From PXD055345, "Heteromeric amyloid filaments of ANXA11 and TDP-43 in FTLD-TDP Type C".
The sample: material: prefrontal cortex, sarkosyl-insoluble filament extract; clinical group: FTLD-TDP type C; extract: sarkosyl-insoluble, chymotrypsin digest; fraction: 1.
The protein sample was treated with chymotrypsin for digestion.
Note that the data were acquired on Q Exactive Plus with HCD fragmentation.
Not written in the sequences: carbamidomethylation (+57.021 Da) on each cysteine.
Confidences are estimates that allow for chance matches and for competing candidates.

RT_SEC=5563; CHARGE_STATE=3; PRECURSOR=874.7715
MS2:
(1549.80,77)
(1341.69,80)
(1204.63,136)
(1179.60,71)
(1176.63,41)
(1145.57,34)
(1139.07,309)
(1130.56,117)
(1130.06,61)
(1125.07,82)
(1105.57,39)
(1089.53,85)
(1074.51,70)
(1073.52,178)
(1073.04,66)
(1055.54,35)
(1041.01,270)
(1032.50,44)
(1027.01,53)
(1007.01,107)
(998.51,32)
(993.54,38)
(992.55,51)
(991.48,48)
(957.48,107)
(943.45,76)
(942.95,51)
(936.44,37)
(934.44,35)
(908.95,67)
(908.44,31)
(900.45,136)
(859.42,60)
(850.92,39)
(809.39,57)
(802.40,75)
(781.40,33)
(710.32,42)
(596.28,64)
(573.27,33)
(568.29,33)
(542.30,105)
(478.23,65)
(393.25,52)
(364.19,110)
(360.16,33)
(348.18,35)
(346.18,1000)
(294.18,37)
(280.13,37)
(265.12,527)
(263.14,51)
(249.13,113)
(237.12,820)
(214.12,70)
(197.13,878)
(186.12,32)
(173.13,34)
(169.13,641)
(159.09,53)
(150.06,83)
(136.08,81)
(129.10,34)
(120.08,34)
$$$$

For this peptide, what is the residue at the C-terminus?
M, methionine.

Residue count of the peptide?
It has 24 residues.

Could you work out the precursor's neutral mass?
Taking the proton mass 1.00728 off the m/z and then multiplying by 3 gives 2621.293 Da.

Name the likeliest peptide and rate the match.
TYVNPDFVHPDARSPTSPVPVPVM
Reliability: 99%

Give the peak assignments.
immonium F 120.08; immonium Y 136.08; y1 150.06; PV-CO internal 169.13; VN-CO internal 186.12; PV internal 197.13; VN internal 214.12; a2 237.12; y2 249.13; YV internal 263.14; b2 265.12; PVP internal 294.18; y3 346.18; PDF internal 360.16; b3 364.19; PVPV internal 393.25; b4 478.23; y5 542.30; PDFVH internal 596.28; a8 908.44; b8 936.44; b17++ 942.95; b17++ isotope 943.45; b18++ 991.48; b19-NH3++ 1032.50; b19++ 1041.01; y20++ 1073.04; b20++ 1089.53; y21++ 1130.06; b21-NH3++ 1130.56; b21++ 1139.07; y22++ 1179.60; y15 1549.80

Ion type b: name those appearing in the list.
b2, b3, b4, b8, b17, b18, b19, b20 and b21.

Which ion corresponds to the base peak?
The signal at m/z 346.18 corresponds to y3, namely the last 3 residues (PVM), charge 1+.